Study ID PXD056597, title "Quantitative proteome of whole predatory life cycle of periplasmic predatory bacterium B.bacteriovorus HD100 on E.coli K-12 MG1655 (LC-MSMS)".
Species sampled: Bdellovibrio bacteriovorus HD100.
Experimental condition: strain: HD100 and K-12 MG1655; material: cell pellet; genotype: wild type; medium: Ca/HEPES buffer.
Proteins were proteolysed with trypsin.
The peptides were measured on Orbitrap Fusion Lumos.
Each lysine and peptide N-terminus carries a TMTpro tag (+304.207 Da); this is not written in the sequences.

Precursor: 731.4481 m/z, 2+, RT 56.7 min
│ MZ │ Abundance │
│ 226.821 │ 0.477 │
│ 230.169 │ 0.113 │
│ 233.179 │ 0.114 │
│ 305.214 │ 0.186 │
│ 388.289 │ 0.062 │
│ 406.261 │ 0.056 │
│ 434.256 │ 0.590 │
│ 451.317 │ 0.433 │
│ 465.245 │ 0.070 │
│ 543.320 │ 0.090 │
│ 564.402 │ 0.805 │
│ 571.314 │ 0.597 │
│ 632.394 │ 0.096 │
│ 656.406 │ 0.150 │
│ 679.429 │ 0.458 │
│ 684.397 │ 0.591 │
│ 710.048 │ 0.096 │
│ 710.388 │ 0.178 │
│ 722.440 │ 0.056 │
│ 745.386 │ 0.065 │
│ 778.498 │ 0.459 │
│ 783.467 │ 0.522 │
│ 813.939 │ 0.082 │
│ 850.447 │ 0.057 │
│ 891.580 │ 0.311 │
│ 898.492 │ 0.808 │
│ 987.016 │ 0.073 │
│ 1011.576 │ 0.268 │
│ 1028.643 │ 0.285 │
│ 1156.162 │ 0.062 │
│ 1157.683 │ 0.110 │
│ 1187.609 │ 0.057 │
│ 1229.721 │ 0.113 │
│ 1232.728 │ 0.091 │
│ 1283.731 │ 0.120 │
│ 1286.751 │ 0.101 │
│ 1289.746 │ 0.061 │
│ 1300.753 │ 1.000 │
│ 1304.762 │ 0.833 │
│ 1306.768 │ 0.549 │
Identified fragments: b5 at 898.49, y2 at 564.40, b2 at 571.31, b3 at 684.40, b1 at 434.26, b4 at 783.47, y4 at 778.50, y3 at 679.43, y1 at 451.32, y5 at 891.58, y6 at 1028.64, b6 at 1011.58, intact tag at 305.21, a3 at 656.41, a2 at 543.32, int(HLVD) at 465.25, a1 at 406.26, precursor-H2O++ at 722.44
Candidates, best first:
1. EHLVDLK 99%
Mods: only the fixed ones
Formula: C54[13C]14H114N12[15N]4O18
Monoisotopic mass: 1460.8848 Da
Share of listed intensity explained: 60%
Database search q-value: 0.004
Species: Bdellovibrio bacteriovorus
Precursor neutral mass: 1460.882 Da